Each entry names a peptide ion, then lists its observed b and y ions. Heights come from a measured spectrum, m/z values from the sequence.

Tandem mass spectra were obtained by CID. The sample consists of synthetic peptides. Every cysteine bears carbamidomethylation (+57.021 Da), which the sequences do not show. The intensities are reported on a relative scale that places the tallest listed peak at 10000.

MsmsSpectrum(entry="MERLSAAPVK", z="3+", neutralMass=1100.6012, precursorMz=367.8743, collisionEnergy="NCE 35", masses=[147.113, 172.121, 207.639, 209.099, 243.158, 246.181, 261.090, 286.674, 309.157, 343.216, 343.234, 344.676, 380.195, 414.271, 421.266, 428.721, 478.255, 485.788, 530.276, 572.340, 617.308, 685.424, 688.345, 759.382, 841.525, 856.435], heights=[493, 341, 275, 106, 181, 178, 578, 351, 536, 2581, 2581, 921, 204, 931, 2703, 818, 432, 10000, 240, 514, 252, 33, 298, 281, 13, 10], assignment=["y_1", "y_3^2+", "y_4^2+", "b_3^2+", "y_5^2+", "y_2", "b_2", "y_6^2+", "b_5^2+", "y_7^2+", "y_3", "b_6^2+", "b_7^2+", "y_4", "y_8^2+", "b_8^2+", "b_9^2+", "y_9^2+", "b_4", "y_6", "b_5", "y_7", "b_6", "b_7", "y_8", "b_8"])

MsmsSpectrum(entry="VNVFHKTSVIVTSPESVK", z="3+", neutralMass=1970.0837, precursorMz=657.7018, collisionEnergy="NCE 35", masses=[214.119, 246.181, 280.158, 299.161, 313.187, 333.213, 363.208, 374.198, 423.732, 457.248, 460.255, 462.256, 480.274, 506.782, 559.309, 563.324, 573.324, 597.314, 612.859, 646.341, 663.382, 687.896, 706.898, 725.409, 747.388, 755.425, 756.425, 819.946, 826.457, 829.959, 846.457, 863.462, 879.493, 913.489, 936.515, 959.541, 1012.557, 1058.609, 1125.641, 1145.641, 1224.710, 1412.790], heights=[1355, 210, 56, 188, 770, 370, 116, 174, 259, 526, 385, 146, 405, 3059, 2891, 6987, 1156, 1152, 7793, 6147, 151, 688, 1644, 553, 10000, 32, 1401, 580, 381, 1595, 6890, 280, 2172, 1489, 476, 2290, 889, 251, 1188, 148, 195, 22], assignment=["b_2", "y_2", "y_5^2+", "b_5^2+", "b_3", "y_3", "b_6^2+", "y_7^2+", "y_8^2+", "b_8^2+", "b_4", "y_4", "y_9^2+", "b_9^2+", "y_5", "b_10^2+", "y_11^2+", "b_5", "b_11^2+", "y_6", "b_12^2+", "y_13^2+", "b_13^2+", "b_6", "y_7", "b_14^2+", "y_14^2+", "b_15^2+", "b_7", "y_15^2+", "y_8", "b_16^2+", "y_16^2+", "b_8", "y_17^2+", "y_9", "b_9", "y_10", "b_10", "y_11", "b_11", "b_13"])

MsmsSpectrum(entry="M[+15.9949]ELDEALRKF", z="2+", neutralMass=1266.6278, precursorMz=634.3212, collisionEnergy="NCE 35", masses=[277.085, 294.181, 317.705, 382.227, 390.169, 439.740, 450.282, 487.734, 496.282, 505.196, 551.782, 560.803, 563.366, 634.239, 705.276, 763.446, 818.360, 878.473, 974.461, 991.557, 1102.556, 1120.600], heights=[3816, 1730, 29, 561, 4775, 629, 4412, 3218, 5239, 5811, 6338, 5605, 3213, 62, 715, 10000, 724, 6909, 3809, 4778, 399, 536], assignment=["b_2", "y_2", "y_5^2+", "y_6^2+", "b_3", "y_7^2+", "y_3", "b_8^2+", "y_8^2+", "b_4", "b_9^2+", "y_9^2+", "y_4", "b_5", "b_6", "y_6", "b_7", "y_7", "b_8", "y_8", "b_9", "y_9"])

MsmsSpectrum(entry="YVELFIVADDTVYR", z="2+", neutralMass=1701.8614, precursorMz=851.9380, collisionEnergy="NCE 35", masses=[263.139, 338.182, 392.182, 420.198, 437.251, 505.266, 526.275, 538.298, 599.809, 652.334, 653.325, 656.351, 720.872, 765.418, 768.352, 770.406, 839.389, 864.487, 935.524, 938.458, 1050.551, 1051.542, 1165.578, 1198.610, 1266.625, 1311.694, 1365.694, 1440.737, 1528.757, 1539.805], heights=[264, 1460, 1235, 290, 1298, 1365, 314, 1083, 905, 2339, 2568, 1567, 10000, 6606, 7505, 1021, 9570, 2201, 5132, 7905, 1389, 5215, 617, 3770, 1932, 426, 664, 691, 920, 84], assignment=["b_2", "y_2", "b_3", "y_7^2+", "y_3", "b_4", "y_9^2+", "y_4", "y_10^2+", "b_5", "y_5", "y_11^2+", "y_12^2+", "b_6", "y_6", "y_13^2+", "y_7", "b_7", "b_8", "y_8", "b_9", "y_9", "b_10", "y_10", "b_11", "y_11", "b_12", "y_12", "b_13", "y_13"])

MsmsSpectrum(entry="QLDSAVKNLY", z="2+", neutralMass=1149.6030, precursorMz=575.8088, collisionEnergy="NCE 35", masses=[182.081, 242.150, 295.165, 354.208, 357.177, 371.708, 397.724, 409.208, 428.730, 444.209, 455.237, 485.272, 511.779, 515.246, 537.303, 614.314, 636.372, 707.409, 742.409, 794.441, 856.452, 909.468, 969.536, 1022.552], heights=[3386, 1444, 1619, 60, 1445, 160, 186, 2347, 1099, 626, 819, 8730, 141, 1376, 10000, 5786, 5850, 2272, 1262, 2883, 1938, 5620, 4822, 167], assignment=["y_1", "b_2", "y_2", "y_6^2+", "b_3", "b_7^2+", "y_7^2+", "y_3", "b_8^2+", "b_4", "y_8^2+", "b_9^2+", "y_9^2+", "b_5", "y_4", "b_6", "y_5", "y_6", "b_7", "y_7", "b_8", "y_8", "b_9", "y_9"])